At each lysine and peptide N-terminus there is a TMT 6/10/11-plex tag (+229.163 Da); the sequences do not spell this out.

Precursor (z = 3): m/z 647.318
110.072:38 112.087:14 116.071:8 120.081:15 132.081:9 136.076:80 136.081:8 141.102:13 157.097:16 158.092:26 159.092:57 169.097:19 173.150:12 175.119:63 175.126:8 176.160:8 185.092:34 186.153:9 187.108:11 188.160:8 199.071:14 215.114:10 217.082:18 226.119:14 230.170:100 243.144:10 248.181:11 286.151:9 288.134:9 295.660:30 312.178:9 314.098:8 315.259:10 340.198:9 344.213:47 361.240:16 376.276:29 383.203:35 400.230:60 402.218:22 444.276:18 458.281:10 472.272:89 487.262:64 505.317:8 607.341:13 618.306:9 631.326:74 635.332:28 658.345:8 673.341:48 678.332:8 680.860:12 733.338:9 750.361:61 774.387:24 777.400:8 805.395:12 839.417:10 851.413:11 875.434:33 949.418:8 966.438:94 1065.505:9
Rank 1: NQYDTDVTTWSPAGR [secure, 99%]
Formula: C81[13C]4H127N22[15N]O29; Bond coverage: 12 of 14; Protein match: Proteasome subunit alpha type-6 (KIW84_060180, A0A9D4W288); Residues: 34-48; Neutral mass: 1938.932 Da; Stretches of unproven order: P12-G14
Annotated peaks: 112.087 = imm R-NH3; 136.076 = imm Y; 141.102 = int PA-CO; 157.097 = int SP-CO; 158.092 = y1-NH3; 159.092 = imm W; 169.097 = int PA; 175.119 = y1; 185.092 = int SP; 199.071 = int DT-H2O; 215.114 = y2-NH3; 217.082 = int DT; 226.119 = int PAG; 230.170 = tag ion; 286.151 = y3-NH3; 288.134 = int TW; 344.213 = b1; 383.203 = y4-NH3; 400.230 = y4; 444.276 = a2; 472.272 = b2; 487.262 = y5; 607.341 = a3; 618.306 = b3-NH3; 635.332 = b3; 673.341 = y6; 733.338 = b4-NH3; 750.361 = b4; 774.387 = y7; 851.413 = b5; 875.434 = y8; 949.418 = b6-NH3; 966.438 = b6; 1065.505 = b7

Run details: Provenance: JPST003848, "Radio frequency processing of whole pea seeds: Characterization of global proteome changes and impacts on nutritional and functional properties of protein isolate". Sample from Lathyrus oleraceus subsp. oleraceus. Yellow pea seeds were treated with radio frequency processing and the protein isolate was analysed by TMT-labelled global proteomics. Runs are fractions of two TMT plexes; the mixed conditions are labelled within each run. Recorded for this sample: material: seed protein isolate. Protein digestion was performed with trypsin. Spectra were acquired by HCD fragmentation; the instrument was Q Exactive.